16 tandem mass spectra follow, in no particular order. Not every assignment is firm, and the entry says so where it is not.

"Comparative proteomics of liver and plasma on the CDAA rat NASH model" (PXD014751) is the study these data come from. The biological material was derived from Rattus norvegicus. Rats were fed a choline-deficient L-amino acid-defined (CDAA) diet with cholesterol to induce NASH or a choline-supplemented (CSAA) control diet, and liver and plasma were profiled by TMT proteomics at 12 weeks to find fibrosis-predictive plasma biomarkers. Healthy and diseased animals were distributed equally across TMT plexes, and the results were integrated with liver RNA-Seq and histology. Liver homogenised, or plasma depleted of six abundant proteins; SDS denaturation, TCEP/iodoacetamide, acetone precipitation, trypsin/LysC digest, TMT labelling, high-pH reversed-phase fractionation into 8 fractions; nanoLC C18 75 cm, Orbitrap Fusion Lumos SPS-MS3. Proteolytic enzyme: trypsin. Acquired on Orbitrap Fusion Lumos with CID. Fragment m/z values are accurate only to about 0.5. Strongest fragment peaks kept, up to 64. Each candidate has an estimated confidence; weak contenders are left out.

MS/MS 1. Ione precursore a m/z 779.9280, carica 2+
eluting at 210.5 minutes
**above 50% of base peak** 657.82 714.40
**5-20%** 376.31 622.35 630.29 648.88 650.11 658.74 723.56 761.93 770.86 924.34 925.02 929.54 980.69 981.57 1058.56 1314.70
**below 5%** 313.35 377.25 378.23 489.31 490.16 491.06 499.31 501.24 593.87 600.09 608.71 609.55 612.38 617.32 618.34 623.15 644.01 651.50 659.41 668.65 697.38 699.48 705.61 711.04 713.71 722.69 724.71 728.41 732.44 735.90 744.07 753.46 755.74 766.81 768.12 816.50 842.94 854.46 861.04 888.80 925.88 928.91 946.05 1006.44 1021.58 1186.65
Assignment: (+229.16)-ETQDLIEQGALL
Probability: 90%
Elemental formula: C65[13C]4H116N15[15N]O24; Theoretical neutral mass: 1557.8453 Da
Annotated peaks:
- y5, 501.24
- y6, 630.29
- precursor-H2O 2+, 770.86
- b5, 816.50
- b6, 929.54
- b7, 1058.56
- b8, 1186.65
- b10, 1314.70

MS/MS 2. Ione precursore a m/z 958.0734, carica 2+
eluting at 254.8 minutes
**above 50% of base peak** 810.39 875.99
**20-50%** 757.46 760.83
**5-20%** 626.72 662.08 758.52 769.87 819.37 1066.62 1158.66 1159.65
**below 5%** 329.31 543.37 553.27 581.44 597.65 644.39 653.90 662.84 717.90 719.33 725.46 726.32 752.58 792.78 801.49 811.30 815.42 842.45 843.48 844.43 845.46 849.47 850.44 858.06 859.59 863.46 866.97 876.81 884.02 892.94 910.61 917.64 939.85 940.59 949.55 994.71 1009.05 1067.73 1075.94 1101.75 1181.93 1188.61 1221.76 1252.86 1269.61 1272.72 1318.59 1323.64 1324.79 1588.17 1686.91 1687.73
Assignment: (+229.16)-VTLTLPVLNAAQSVIF
Probability: 80%
Annotated peaks:
- b5, 757.46
- b5 M+1, 758.52
- y8, 849.47
- b8, 1066.62
- b8 M+1, 1067.73
- y11, 1158.66

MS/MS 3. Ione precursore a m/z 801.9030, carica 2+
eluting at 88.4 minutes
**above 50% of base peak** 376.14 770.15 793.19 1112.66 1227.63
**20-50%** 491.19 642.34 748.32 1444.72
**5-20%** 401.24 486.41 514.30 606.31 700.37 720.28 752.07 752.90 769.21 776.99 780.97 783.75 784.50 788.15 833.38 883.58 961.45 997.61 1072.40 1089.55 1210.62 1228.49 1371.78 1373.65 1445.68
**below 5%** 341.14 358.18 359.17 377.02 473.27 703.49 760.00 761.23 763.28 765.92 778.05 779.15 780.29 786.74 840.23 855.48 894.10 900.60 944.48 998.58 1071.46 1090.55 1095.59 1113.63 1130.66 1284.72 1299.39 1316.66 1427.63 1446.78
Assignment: (+229.16)-GNIQQINDDGSGR
Probability: 99%
Elemental formula: C61[13C]4H108N21[15N]O25; Theoretical neutral mass: 1601.7961 Da
Annotated peaks:
- y4-H2O, 358.18
- y4-NH3, 359.17
- y4, 376.14
- y4 M+1, 377.02
- b2, 401.24
- y5-H2O, 473.27
- a3, 486.41
- y5, 491.19
- b3, 514.30
- y6, 606.31
- b4, 642.34
- y7, 720.28
- precursor-H2O 2+, 793.19
- y8, 833.38
- b6, 883.58
- y9-NH3, 944.48
- y9, 961.45
- b7, 997.61
- b7 M+1, 998.58
- y10-H2O, 1071.46
- y10-NH3, 1072.40
- y10, 1089.55
- y10 M+1, 1090.55
- b8-NH3, 1095.59
- b8, 1112.66
- b8 M+1, 1113.63
- b9-NH3, 1210.62
- b9, 1227.63
- b9 M+1, 1228.49
- b10, 1284.72
- y12, 1316.66
- b11, 1371.78

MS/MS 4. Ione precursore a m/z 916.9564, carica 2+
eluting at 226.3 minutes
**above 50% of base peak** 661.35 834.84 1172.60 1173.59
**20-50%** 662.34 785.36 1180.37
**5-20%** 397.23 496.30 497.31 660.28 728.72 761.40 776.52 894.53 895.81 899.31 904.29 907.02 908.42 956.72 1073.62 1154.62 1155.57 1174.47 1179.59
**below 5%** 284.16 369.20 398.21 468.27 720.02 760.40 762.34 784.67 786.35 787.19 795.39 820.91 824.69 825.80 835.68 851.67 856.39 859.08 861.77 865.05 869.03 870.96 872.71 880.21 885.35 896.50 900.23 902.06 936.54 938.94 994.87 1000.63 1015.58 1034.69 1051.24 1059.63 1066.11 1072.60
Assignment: (+229.16)-EGDETPNSIPADIVF
Probability: 45%
Annotated peaks:
- b4, 660.28
- y6, 661.35
- b5, 761.40
- b5 M+1, 762.34
- y10, 1072.60
- b9-H2O, 1154.62
- b9, 1172.60
- y11, 1173.59
- y11 M+1, 1174.47

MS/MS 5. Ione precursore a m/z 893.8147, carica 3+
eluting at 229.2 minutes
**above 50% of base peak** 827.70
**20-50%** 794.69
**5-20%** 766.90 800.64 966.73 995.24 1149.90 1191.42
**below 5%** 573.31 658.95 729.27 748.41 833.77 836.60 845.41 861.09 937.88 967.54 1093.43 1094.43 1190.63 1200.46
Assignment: (+229.16)-DPQEPIM(+15.99)K(+229.16)EEIFGPVLTVY
Probability: 65%
Annotated peaks:
- b10-H2O 2+, 827.70
- b10 2+, 836.60
- b12 2+, 966.73
- b13 2+, 995.24
- b15 2+, 1093.43
- b16 2+, 1149.90
- b17 2+, 1200.46

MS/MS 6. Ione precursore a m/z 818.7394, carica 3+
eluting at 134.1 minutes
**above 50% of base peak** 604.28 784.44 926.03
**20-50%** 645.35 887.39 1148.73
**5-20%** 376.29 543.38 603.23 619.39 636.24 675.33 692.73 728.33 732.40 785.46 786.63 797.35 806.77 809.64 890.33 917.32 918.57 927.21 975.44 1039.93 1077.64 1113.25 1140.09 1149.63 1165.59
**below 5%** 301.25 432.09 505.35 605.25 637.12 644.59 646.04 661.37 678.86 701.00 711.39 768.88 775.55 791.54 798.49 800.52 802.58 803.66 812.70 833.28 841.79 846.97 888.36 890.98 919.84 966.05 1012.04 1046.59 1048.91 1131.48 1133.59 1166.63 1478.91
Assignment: (+229.16)-AMGDAPDYDRSQWLNEK(+229.16)
Probability: 99%
Elemental formula: C101[13C]8H166N26[15N]2O34S; Theoretical neutral mass: 2453.2051 Da
Annotated peaks:
- b1, 301.25
- y1, 376.29
- y2, 505.35
- b4, 604.28
- b4 M+1, 605.25
- y3, 619.39
- y8 2+, 645.35
- b10 2+, 661.37
- b5, 675.33
- y4, 732.40
- b12 2+, 768.88
- y10 2+, 784.44
- b7, 887.39
- b7 M+1, 888.36
- y13-H2O 2+ or y13-NH3 2+, 917.32
- y5, 918.57
- y13 2+, 926.03
- b15 2+, 975.44
- y15 2+, 1012.04
- b16 2+, 1039.93
- y6, 1046.59
- y16 2+, 1077.64
- y7, 1133.59
- b9, 1165.59
- b9 M+1, 1166.63

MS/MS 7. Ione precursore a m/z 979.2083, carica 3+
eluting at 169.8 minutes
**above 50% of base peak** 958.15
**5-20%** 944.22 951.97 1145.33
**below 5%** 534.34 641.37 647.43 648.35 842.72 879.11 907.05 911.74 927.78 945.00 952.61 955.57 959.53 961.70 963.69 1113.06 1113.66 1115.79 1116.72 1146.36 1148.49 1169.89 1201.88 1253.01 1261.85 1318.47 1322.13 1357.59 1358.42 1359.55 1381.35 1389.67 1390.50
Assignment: (+229.16)-ALGGLGSGIC(+57.02)PNK(+229.16)ETLM(+15.99)DLGTK(+229.16)
Probability: 90%
Elemental formula: C118[13C]12H222N29[15N]3O39S2; Theoretical neutral mass: 2934.6127 Da
Annotated peaks:
- y4, 647.43
- y4 M+1, 648.35
- b14 2+, 907.05
- b10, 1115.79
- b10 M+1, 1116.72
- b18 2+, 1145.33
- y20 2+, 1261.85
- y21 2+, 1318.47

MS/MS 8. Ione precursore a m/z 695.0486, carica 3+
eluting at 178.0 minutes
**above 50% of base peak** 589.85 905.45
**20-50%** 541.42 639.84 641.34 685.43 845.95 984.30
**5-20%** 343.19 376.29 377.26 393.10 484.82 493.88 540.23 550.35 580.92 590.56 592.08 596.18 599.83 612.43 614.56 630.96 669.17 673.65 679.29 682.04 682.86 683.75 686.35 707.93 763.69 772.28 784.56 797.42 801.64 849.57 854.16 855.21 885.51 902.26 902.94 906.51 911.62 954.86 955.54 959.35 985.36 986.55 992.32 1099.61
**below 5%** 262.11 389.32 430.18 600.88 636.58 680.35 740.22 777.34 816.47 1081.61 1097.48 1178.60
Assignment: (+229.16)-VGIN(+0.98)YQPPTVVPGGDLAR
Probability: 85%
Elemental formula: C91[13C]4H152N23[15N]O28; Theoretical neutral mass: 2082.1312 Da
Annotated peaks:
- y7 2+, 343.19
- y11 2+, 541.42
- y12-H2O 2+, 580.92
- y12 2+, 589.85
- b4, 614.56
- b10-H2O 2+, 641.34
- y7, 685.43
- y7 M+1, 686.35
- y16 2+, 849.57
- b15-H2O 2+, 854.16
- b6, 905.45
- b6 M+1, 906.51
- b17 2+, 954.86
- y10 or b7-H2O, 984.30
- b8, 1099.61
- y12, 1178.60

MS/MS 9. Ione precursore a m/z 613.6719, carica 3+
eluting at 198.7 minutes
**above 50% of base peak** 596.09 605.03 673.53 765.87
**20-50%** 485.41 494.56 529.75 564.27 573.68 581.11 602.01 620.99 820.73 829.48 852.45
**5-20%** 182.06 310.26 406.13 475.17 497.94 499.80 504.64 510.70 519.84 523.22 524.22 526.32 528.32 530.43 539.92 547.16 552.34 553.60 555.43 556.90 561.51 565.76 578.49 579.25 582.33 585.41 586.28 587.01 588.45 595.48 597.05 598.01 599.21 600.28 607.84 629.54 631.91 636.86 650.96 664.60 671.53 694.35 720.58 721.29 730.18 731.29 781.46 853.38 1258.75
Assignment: (+229.16)-QVTITGSAASISLAQY
Probability: 90%
Elemental formula: C78[13C]4H136N19[15N]O27; Theoretical neutral mass: 1837.9988 Da
Annotated peaks:
- y1, 182.06
- y2, 310.26
- b8-H2O 2+, 485.41
- b8 2+, 494.56
- b9 2+, 529.75
- y5-NH3 or b10-H2O 2+, 564.27
- b10 2+, 573.68
- y5, 581.11
- precursor-H2O 3+, 607.84
- b11-H2O 2+, 620.99
- b12-H2O 2+, 664.60
- b4, 671.53
- b12 2+, 673.53
- y6, 694.35
- b13 2+, 730.18
- b14 2+, 765.87
- y7, 781.46
- b15-H2O 2+, 820.73
- b6 or b15 2+, 829.48
- y8, 852.45
- y8 M+1, 853.38
- b11, 1258.75

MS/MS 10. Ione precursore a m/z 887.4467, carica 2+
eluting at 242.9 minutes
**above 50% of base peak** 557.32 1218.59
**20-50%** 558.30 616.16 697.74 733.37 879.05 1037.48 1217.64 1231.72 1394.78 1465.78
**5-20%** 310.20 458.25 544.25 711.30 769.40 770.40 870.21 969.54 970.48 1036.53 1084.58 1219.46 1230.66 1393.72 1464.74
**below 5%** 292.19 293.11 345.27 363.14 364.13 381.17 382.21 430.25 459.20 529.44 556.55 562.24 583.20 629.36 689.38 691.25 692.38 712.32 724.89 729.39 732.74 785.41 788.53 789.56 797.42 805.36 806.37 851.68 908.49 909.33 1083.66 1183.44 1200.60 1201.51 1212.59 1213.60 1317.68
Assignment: (+229.16)-DLVPDLSNFYAQY
Probability: 99%
Elemental formula: C80[13C]4H121N16[15N]O25; Theoretical neutral mass: 1772.8824 Da
Annotated peaks:
- y2-H2O, 292.19
- y2, 310.20
- b1, 345.27
- y3-H2O, 363.14
- y3, 381.17
- a2, 430.25
- b2, 458.25
- b2 M+1, 459.20
- a3, 529.44
- y4, 544.25
- b3, 557.32
- b3 M+1, 558.30
- y5, 691.25
- b5, 769.40
- y6, 805.36
- b7, 969.54
- b7 M+1, 970.48
- b8, 1083.66
- y10-NH3, 1200.60
- y10-NH3 M+1, 1201.51
- b9-H2O, 1212.59
- b9-NH3, 1213.60
- y10, 1217.64
- b9, 1230.66
- b10, 1393.72
- b11, 1464.74

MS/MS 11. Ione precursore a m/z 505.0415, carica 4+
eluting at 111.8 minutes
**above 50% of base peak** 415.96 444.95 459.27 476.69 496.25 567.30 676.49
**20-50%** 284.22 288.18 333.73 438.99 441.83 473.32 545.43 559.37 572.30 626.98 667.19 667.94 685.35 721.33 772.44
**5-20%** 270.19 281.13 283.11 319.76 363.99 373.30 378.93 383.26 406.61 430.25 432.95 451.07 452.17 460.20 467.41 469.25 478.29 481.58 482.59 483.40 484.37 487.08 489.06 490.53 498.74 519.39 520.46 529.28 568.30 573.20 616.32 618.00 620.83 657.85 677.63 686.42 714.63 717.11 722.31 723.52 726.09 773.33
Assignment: (+229.16)-LSHVVSQHQSLLGNIR
Probability: 99%
Elemental formula: C85[13C]4H150N27[15N]O25; Theoretical neutral mass: 2016.1431 Da
Annotated peaks:
- y2-H2O, 270.19
- b3 2+, 284.22
- y2, 288.18
- b4 2+, 333.73
- b9 3+, 415.96
- b2, 430.25
- b10 3+, 444.95
- y4, 459.27
- y4 M+1, 460.20
- y9 2+, 519.39
- b8 2+, 559.37
- b3, 567.30
- b3 M+1, 568.30
- y5, 572.30
- y5 M+1, 573.20
- y11 2+, 626.98
- b10-H2O 2+, 657.85
- y12 2+, 676.49
- y6, 685.35
- y6 M+1, 686.42
- b11 2+, 723.52
- y13 2+, 726.09
- y7, 772.44
- y7 M+1, 773.33

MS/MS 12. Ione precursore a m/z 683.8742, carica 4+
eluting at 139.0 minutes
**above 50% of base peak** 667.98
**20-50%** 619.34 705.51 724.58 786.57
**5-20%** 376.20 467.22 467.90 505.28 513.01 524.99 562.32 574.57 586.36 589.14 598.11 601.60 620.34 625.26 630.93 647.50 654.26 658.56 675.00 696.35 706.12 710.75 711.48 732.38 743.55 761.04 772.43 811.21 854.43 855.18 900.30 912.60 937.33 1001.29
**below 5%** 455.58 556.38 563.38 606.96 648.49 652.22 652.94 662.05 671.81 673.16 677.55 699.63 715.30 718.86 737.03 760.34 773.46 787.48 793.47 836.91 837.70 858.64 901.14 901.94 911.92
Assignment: (+229.16)-VAWVSHDSTVC(+57.02)LVDAEK(+229.16)K(+229.16) isolated at M+1
Probability: 90%
Elemental formula: C113[13C]12H202N27[15N]3O35S; Theoretical neutral mass: 2730.4983 Da
Annotated peaks:
- y1, 376.20
- y4 2+, 467.22
- b7 2+, 513.01
- y6 2+, 574.57
- b3, 586.36
- b9 2+, 606.96
- y7 2+, 630.93
- y13 3+, 654.26
- b5, 772.43
- b5 M+1, 773.46
- y10 2+, 811.21

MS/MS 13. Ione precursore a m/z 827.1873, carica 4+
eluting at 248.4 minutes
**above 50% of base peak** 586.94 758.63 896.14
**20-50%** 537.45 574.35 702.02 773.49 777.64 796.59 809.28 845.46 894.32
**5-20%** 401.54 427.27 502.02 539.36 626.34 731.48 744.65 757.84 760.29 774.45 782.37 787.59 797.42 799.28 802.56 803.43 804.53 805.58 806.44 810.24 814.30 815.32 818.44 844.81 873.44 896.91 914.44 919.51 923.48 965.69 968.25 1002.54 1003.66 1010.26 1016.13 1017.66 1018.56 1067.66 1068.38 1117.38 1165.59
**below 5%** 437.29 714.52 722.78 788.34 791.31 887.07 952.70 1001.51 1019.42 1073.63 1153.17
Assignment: (+229.16)-QFLLAAEAVDDIPFGITSNSDVFSK(+229.16)Y
Probability: 99%
Elemental formula: C147[13C]8H235N31[15N]2O46; Theoretical neutral mass: 3304.7273 Da
Annotated peaks:
- b7 2+, 502.02
- b8 2+, 537.45
- y2, 539.36
- b9 2+, 586.94
- y3, 626.34
- b11 2+, 702.02
- b4-NH3, 714.52
- b4, 731.48
- b12 2+, 758.63
- y4, 773.49
- y4 M+1, 774.45
- b5, 802.56
- b5 M+1, 803.43
- b6, 873.44
- y14 2+, 896.14
- y15 2+, 952.70
- b16 2+, 965.69
- b7, 1002.54
- b7 M+1, 1003.66
- y16 2+, 1010.26
- b17 2+, 1016.13
- y17 2+, 1067.66
- b8, 1073.63
- y18 2+, 1117.38

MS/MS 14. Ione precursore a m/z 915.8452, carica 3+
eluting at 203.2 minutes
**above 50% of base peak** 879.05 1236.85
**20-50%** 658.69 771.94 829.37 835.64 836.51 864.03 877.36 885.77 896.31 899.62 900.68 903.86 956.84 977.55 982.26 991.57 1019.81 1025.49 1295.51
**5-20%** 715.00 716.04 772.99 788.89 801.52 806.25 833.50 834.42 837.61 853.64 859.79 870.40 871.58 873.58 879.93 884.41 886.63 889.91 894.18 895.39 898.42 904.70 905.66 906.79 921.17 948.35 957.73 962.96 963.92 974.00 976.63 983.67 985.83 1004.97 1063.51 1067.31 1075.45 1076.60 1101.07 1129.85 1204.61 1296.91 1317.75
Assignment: (+229.16)-VAFTGSTEVGHLIQ(+0.98)VAAGSSNLK(+229.16)
Probability: 30%
Annotated peaks:
- b12 2+, 715.00
- y12 2+, 716.04
- y6, 834.42
- b15 2+, 885.77
- y7, 905.66
- y7 M+1, 906.79
- b16 2+, 921.17
- b17 2+, 956.84
- y8, 976.63
- y17 2+, 977.55
- y9, 1075.45
- y10, 1204.61
- y11, 1317.75

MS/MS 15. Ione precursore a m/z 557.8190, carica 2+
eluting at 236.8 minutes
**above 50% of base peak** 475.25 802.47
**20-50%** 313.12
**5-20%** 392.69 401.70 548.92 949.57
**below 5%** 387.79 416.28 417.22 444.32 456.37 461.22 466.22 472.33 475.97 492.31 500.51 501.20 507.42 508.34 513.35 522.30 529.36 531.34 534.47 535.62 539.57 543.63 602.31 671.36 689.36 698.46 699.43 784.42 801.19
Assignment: (+229.16)-ISATSIFF
Probability: 99%
Elemental formula: C51[13C]4H84N9[15N]O14; Theoretical neutral mass: 1113.6273 Da
Annotated peaks:
- y2, 313.12
- b3, 501.20
- y4, 513.35
- precursor-H2O 2+, 548.92
- b4, 602.31
- b5, 689.36
- b6, 802.47
- b7, 949.57

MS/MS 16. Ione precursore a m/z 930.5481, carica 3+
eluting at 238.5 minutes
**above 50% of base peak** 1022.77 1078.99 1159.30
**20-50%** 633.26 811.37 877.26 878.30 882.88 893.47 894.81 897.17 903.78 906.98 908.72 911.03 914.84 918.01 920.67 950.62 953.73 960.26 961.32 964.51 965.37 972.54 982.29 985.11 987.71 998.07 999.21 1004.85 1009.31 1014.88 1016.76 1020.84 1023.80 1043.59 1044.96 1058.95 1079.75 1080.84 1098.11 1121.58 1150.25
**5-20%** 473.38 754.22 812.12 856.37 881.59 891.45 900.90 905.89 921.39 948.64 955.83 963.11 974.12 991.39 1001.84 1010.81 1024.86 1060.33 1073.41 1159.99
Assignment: (+229.16)-VK(+229.16)LPIIGVVEN(+0.98)MSGFIC(+57.02)PK(+229.16)
Probability: 80%
Annotated peaks:
- y2, 473.38
- y3, 633.26
- b10 2+, 754.22
- b12 2+, 877.26
- y5, 893.47
- b13 2+, 920.67
- y6, 950.62
- b15 2+, 1022.77
- b16 2+, 1078.99
- b17 2+, 1159.30